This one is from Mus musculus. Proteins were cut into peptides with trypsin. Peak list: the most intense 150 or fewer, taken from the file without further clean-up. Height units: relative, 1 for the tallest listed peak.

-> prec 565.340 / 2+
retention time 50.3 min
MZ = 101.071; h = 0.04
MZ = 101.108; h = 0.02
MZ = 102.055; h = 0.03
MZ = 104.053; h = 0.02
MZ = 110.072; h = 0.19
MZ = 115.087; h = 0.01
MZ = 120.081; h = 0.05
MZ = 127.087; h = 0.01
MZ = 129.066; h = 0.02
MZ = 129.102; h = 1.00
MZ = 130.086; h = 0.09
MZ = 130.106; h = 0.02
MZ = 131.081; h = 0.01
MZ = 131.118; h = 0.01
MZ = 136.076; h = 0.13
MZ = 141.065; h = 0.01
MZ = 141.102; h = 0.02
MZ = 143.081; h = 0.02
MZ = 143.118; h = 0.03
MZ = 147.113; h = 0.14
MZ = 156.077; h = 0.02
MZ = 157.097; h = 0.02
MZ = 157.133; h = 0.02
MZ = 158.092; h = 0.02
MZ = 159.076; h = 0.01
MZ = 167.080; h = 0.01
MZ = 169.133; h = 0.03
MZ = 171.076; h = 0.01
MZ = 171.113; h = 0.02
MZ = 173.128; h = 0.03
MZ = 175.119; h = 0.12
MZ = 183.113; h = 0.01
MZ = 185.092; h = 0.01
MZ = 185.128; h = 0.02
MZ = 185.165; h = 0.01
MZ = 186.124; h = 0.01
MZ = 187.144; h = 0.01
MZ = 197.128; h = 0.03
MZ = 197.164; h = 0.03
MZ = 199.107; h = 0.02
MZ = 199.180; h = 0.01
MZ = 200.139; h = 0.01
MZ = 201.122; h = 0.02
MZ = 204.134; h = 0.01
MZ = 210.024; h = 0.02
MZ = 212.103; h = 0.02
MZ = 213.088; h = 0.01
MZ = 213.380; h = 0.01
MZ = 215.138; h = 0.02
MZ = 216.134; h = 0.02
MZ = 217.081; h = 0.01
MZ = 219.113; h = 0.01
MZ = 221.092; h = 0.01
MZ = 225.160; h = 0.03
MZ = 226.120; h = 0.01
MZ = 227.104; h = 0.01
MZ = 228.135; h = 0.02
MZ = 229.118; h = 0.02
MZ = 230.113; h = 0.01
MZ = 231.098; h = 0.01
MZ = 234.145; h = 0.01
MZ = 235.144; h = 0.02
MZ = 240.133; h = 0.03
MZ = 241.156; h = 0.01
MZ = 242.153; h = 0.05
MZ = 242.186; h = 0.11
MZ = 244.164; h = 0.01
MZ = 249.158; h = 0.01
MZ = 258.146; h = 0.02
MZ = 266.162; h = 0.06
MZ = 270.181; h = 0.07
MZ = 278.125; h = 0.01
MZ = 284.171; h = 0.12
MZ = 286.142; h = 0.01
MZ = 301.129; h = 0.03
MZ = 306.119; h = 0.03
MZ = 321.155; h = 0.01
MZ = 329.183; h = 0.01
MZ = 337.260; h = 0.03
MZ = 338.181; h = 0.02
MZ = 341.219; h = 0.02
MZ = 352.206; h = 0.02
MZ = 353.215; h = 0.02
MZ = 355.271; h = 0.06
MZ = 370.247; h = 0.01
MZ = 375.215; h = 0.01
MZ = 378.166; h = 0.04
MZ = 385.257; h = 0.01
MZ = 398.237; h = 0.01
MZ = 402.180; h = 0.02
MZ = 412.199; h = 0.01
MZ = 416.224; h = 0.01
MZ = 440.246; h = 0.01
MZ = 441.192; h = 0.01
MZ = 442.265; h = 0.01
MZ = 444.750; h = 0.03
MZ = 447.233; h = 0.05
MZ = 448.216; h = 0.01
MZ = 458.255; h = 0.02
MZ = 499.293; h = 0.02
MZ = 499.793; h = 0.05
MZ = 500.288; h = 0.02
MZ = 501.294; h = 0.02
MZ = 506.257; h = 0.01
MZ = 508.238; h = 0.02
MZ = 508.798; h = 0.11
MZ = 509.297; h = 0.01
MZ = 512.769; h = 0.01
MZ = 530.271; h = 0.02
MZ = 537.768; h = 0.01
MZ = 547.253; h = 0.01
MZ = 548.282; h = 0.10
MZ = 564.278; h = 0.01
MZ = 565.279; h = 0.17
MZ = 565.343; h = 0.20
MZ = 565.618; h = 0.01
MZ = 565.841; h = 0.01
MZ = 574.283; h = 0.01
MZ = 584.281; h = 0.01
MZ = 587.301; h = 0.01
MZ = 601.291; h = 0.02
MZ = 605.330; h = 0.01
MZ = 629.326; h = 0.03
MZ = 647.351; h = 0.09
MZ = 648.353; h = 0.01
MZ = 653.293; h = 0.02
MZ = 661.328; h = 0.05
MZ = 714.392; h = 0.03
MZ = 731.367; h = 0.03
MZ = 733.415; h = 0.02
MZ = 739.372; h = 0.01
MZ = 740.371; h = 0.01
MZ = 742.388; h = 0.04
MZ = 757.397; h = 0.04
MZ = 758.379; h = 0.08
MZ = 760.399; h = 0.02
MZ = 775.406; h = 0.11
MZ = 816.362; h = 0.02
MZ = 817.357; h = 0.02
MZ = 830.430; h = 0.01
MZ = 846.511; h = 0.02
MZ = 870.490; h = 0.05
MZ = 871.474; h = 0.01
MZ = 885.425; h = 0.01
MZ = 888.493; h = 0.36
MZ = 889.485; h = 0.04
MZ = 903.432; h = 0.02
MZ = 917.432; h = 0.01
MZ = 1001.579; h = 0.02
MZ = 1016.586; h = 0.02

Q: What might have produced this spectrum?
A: LKLQVTYHK (0.99)

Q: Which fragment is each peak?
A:
y(1)-H2O 129.10
y(7) 888.49
precursor 2+ 565.34
imm(H) 110.07
y(1) 147.11
imm(Y) 136.08
y(2) 284.17
b(2) 242.19
y(8) 2+ 508.80
y(6) 775.41
y(4) 548.28
y(1)-NH3 130.09
y(5) 647.35
y(6)-NH3 758.38
y(2)-H2O 266.16
b(3) 355.27
y(3) 447.23
y(7)-H2O 870.49
y(8)-H2O 2+ 499.79
imm(Q) 101.07
y(6)-H2O 757.40
b(3)-H2O 337.26
YH internal 301.13
VT-CO internal 173.13
b(2)-NH3 225.16
y(7) 2+ 444.75
y(1)-H2O isotope 130.11
y(8)-NH3 2+ 500.29
QV internal 228.14
LQV internal 341.22
b(7) 846.51
y(8) 1016.59
VT internal 201.12
y(4)-H2O 530.27
imm(K) 101.11
y(7)-NH3 871.47
QV-CO internal 200.14
y(8) 2+ isotope 509.30
y(5) isotope 648.35
LQVT internal 442.27
precursor 2+ isotope 565.84
VT-H2O internal 183.11
KLQ internal 370.25
QVT internal 329.18

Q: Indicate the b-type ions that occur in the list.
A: b2, b3 and b7.

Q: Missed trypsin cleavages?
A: 1, after K2.

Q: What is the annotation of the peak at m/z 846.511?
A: m/z 846.511, ion b(7), the first 7 residues (LKLQVTY), charge 1+.

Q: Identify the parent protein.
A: Sucrase-isomaltase, intestinal (Mgam, A0A571BF69), residues 1012 to 1020.